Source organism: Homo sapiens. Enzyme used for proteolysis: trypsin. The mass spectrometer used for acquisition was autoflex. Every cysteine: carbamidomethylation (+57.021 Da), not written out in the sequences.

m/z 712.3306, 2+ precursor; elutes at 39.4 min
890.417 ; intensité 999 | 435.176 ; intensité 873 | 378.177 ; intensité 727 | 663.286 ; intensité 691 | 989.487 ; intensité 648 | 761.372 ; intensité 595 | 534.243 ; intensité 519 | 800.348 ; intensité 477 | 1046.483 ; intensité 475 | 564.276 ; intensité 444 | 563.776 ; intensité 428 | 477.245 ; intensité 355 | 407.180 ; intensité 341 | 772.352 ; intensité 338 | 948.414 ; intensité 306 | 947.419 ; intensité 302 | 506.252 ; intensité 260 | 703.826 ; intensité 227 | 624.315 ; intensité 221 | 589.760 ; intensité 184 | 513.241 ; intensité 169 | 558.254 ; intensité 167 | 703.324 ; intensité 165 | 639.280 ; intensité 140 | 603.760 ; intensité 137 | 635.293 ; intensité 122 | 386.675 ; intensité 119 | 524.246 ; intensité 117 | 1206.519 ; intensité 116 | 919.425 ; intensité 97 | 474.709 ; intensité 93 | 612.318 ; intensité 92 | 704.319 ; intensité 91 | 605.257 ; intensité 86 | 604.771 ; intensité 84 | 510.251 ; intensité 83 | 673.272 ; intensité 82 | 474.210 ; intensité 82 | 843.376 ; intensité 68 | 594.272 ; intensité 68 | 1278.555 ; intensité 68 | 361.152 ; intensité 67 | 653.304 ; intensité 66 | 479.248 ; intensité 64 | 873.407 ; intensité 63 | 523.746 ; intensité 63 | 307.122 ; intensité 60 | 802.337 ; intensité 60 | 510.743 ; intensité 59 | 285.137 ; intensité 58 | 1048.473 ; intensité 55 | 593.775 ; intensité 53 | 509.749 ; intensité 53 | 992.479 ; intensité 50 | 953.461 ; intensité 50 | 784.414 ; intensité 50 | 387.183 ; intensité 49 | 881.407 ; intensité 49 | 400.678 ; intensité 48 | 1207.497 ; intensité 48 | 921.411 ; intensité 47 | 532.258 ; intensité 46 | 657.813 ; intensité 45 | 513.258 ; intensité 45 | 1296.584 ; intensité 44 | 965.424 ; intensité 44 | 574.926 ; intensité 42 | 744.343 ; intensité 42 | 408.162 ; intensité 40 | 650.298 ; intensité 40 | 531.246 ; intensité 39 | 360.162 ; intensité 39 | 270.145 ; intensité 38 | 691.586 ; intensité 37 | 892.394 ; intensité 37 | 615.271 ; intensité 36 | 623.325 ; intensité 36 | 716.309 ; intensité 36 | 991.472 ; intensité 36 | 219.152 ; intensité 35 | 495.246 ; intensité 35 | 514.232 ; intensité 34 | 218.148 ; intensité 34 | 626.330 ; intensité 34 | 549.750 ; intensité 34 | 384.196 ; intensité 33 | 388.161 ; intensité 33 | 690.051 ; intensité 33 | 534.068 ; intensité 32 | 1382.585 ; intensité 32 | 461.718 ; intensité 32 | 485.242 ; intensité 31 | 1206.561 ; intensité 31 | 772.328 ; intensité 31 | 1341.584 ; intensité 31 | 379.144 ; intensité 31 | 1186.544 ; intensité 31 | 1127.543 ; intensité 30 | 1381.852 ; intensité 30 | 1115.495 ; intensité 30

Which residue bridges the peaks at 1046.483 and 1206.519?
The peaks are 160.036 apart, matching cysteine (C) with carbamidomethylation with residue mass 160.031.

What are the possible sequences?
  (-17.03)-QWHVEHFVCAK (confidence 0.99)

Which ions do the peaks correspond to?
m/z 890.417: y7
m/z 435.176: b3
m/z 378.177: y3
m/z 663.286: b5
m/z 989.487: y8
m/z 761.372: y6
m/z 534.243: b4
m/z 800.348: b6
m/z 1046.483: b8
m/z 564.276: y9^2 M+1
m/z 563.776: y9^2
m/z 477.245: y4
m/z 407.180: a3
m/z 772.352: a6
m/z 948.414: b7 M+1
m/z 947.419: b7
m/z 506.252: a4
m/z 703.826: precursor-NH3^2
m/z 624.315: y5
m/z 513.241: int VEHF
m/z 703.324: precursor-H2O^2
m/z 639.280: b10^2
m/z 603.760: b9^2
m/z 635.293: a5
m/z 1206.519: b9
m/z 474.709: b7^2 M+1
m/z 474.210: b7^2
m/z 361.152: y3-NH3
m/z 523.746: b8^2
m/z 285.137: int HF
m/z 400.678: b6^2
m/z 744.343: y6-NH3
m/z 495.246: y8^2
m/z 218.148: y2

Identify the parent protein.
LIM and senescent cell antigen-like-containing domain protein 1 (LIMS1, P48059), residues 211 to 221; the same sequence is also encoded elsewhere (other genes: 1).